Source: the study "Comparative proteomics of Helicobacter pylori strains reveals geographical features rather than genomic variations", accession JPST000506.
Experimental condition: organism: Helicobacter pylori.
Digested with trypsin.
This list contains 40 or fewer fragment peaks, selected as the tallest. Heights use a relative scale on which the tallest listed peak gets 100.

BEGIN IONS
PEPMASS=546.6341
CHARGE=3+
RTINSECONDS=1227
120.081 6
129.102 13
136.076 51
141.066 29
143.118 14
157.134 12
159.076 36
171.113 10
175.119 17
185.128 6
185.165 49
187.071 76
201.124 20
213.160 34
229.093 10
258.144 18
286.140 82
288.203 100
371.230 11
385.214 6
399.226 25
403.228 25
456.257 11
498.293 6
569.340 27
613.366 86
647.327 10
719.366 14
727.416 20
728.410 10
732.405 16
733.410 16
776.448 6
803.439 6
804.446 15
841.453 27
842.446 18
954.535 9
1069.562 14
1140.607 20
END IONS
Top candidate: GEVIVADINNPLDLR - leaning; GEVVIADINNPLDLR - doubtful
More than one sequence is compatible with the scan.
Precursor neutral mass: 1636.880 Da
Assignments under the best match:
| m/z | ion |
|---|---|
| 288.20 | y2+ |
| 613.37 | y5+ |
| 286.14 | b3+ |
| 187.07 | b2+ |
| 185.17 | int VI-CO |
| 159.08 | a2+ |
| 213.16 | int VI |
| 841.45 | y7+ |
| 403.23 | y3+ |
| 399.23 | b4+ |
| 727.42 | y6+ |
| 1140.61 | y10+ |
| 258.14 | a3+ |
| 842.45 | y7+ M+1 |
| 175.12 | y1+ |
| 143.12 | int VA-CO |
| 1069.56 | y9+ |
| 371.23 | a4+ |
| 728.41 | y6+ M+1 |
| 229.09 | int NN |
| 171.11 | int VA |
| 954.54 | y8+ |
| 498.29 | b5+ |
Likely interfering peptide: RLDALYALALEEEK (3+, m/z 545.30): b3+ 385.21, b4+ 456.26, b5+ 569.34, y5+ 647.33, b6+ 732.41, b7+ 803.44